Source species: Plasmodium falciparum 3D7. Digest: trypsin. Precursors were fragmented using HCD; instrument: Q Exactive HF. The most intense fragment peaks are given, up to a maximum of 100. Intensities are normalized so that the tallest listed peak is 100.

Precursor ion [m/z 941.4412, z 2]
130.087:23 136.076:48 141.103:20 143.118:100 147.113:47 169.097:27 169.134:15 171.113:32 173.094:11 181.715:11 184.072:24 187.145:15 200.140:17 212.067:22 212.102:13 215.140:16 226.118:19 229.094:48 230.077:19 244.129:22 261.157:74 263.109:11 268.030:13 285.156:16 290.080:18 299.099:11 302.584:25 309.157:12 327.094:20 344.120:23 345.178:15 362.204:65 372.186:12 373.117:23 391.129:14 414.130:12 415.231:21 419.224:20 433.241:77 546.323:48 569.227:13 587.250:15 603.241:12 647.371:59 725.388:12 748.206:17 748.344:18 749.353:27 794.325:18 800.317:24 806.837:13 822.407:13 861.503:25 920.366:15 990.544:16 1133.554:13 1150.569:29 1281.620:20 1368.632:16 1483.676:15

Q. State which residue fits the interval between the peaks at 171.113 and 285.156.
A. Subtraction gives 114.043, which matches the residue mass of asparagine (N) (114.043).

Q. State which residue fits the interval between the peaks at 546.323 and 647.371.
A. The residue matching the gap of 101.048 is threonine (T), residue mass 101.048.

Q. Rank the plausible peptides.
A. GINNDSMC(+57.02)ETLTLATNK (confidence 99%)

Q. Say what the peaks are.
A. y1-NH3 at 130.087; a2 at 143.118; y1 at 147.113; b2 at 171.113; int. AT at 173.094; int. TL-CO at 187.145; int. TL at 215.140; int. NN at 229.094; int. ND at 230.077; y2-NH3 at 244.129; y2 at 261.157; b3 at 285.156; int. C(+57.02)E at 290.080; int. NND at 344.120; y3-NH3 at 345.178; y3 at 362.204; int. C(+57.02)ET-H2O at 373.117; int. C(+57.02)ET at 391.129; y4-H2O at 415.231; y4 at 433.241; y5 at 546.323; y6 at 647.371; y8 at 861.503; y9 at 990.544; y10-NH3 at 1133.554; y10 at 1150.569; y11 at 1281.620; y13 at 1483.676

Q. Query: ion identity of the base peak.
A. Peak at m/z 143.118, assigned a2: the first 2 residues (GI), charge 1+, minus CO.